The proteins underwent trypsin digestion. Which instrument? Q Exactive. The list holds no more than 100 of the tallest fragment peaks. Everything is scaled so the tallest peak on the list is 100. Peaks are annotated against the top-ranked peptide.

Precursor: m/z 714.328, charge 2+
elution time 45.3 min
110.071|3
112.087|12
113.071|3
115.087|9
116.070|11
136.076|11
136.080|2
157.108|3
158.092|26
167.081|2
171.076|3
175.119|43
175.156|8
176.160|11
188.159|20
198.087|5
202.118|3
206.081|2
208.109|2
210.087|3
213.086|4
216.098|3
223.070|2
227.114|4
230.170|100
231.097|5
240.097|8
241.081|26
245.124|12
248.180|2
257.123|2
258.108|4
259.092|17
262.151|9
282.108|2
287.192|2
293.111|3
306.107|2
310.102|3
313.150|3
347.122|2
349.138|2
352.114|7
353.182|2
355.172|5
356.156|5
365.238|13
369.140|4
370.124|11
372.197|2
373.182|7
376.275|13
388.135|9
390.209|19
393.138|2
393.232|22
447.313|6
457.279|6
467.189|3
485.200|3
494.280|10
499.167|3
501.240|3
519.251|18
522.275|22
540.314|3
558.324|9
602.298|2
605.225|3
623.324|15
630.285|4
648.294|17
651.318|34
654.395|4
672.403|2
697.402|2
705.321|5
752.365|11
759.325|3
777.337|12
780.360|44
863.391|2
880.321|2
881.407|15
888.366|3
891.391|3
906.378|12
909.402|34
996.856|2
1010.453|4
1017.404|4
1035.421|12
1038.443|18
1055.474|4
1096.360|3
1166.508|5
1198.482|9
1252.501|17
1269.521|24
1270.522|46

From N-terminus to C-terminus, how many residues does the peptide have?
It contains 9 residues.

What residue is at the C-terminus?
Arginine, R.

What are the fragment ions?
175.119 = y(1) +R, 262.151 = y(2) +S, 390.209 = y(3) +Q, 519.251 = y(4) +E, 648.294 = y(5) +E, 777.337 = y(6) +E, 906.378 = y(7) +E, 1035.421 = y(8) +E, 393.232 = b(1) +(tmt)-Y, 522.275 = b(2) +E, 651.318 = b(3) +E, 780.360 = b(4) +E, 909.402 = b(5) +E, 1038.443 = b(6) +E, 1166.508 = b(7) +Q, 157.108 = y(1)-18, 158.092 = y(1)-17, 245.124 = y(2)-17, 372.197 = y(3)-18, 373.182 = y(3)-17, 501.240 = y(4)-18, 630.285 = y(5)-18, 759.325 = y(6)-18, 888.366 = y(7)-18, 1017.404 = y(8)-18, 891.391 = b(5)-18, 365.238 = a(1), 494.280 = a(2), 623.324 = a(3), 752.365 = a(4), 881.407 = a(5), 1010.453 = a(6), 705.321 = prec-18^2, 198.087 = QS-18 internal, 216.098 = QS internal, 231.097 = EE-28 internal, 240.097 = EQ-18 internal, 241.081 = EE-18 internal, 258.108 = EQ internal, 259.092 = EE internal, 370.124 = EEE-18 internal, 388.135 = EEE internal, 112.087 = imm. R-17, 136.076 = imm. Y, 230.170 = intact tag

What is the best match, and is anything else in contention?
(tmt)-YEEEEEQSR
Estimated confidence: very strong, 99%

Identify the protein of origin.
FACT complex subunit SPT16 (SUPT16H, Q9Y5B9), residues 1006 to 1014.

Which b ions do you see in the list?
b1, b2, b3, b4, b5, b6 and b7.